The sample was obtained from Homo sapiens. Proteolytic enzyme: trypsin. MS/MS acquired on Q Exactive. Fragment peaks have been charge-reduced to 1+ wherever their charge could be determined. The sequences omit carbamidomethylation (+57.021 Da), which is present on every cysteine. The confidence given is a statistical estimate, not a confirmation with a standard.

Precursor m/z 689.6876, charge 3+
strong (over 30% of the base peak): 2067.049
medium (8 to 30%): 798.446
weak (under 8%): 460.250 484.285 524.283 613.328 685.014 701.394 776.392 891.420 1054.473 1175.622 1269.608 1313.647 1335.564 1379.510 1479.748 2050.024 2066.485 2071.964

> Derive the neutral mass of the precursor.
2066.041 Da, calculated as (m/z − 1.00728) × 3.

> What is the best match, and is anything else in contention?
{"VRIDEYDYSKPIQGQQK": "99%"}

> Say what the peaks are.
460.250 [y4], 701.394 [y6], 798.446 [y7], 484.285 [b4], 613.328 [b5], 776.392 [b6], 891.420 [b7], 1054.473 [b8], 1269.608 [b10], 1479.748 [b12], 2067.049 [prec], 524.283 [PIQGQ internal]

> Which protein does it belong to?
Succinate dehydrogenase [ubiquinone] flavoprotein subunit, mitochondrial (SDHA, P31040), residues 599 to 615.

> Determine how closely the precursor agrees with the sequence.
Theoretical m/z 689.6884; mass error -1.1 ppm.